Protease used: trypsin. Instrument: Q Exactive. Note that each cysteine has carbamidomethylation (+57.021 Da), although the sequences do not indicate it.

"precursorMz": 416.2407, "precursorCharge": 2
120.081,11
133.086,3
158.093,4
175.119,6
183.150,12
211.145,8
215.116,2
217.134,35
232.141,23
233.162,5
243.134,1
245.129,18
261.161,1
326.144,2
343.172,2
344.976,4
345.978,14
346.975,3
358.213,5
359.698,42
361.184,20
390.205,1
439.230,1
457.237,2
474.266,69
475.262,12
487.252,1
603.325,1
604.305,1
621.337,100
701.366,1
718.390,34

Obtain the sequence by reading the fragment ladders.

Taking the precursor at m/z 416.2407 with its charge of 2+, we get a neutral mass of 830.467 Da.

From a start of water plus a proton (19.018), the y ions read from the C-terminal end:
y1 175.119: +156.101 = R
y2 232.141: +57.022 = G
y3 361.184: +129.043 = E
y4 474.266: +113.082 = L/I
y5 621.337: +147.071 = F
y6 718.390: +97.053 = P
Last y ion to MH+: 113.08 = L/I

b series read N-terminus first; origin at a proton (1.007):
b2 211.145: +210.138 = possibly L/I + P (order not shown)
b3 358.213: +147.068 = F

Peptide: LPFLEGR | calculated mass: 830.465 Da. Caveat: nothing in these steps tells L from I.

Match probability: 99%
Ion assignments: 175.119 = y1, 232.141 = y2, 361.184 = y3, 474.266 = y4, 621.337 = y5, 718.390 = y6, 359.698 = y6^2, 211.145 = b2, 358.213 = b3, 158.093 = y1-NH3, 215.116 = y2-NH3, 343.172 = y3-H2O, 457.237 = y4-NH3, 603.325 = y5-H2O, 604.305 = y5-NH3, 701.366 = y6-NH3, 183.150 = a2, 217.134 = int. PF-CO, 243.134 = int. LE, 245.129 = int. PF, 261.161 = int. FL, 390.205 = int. FLE, 120.081 = imm. F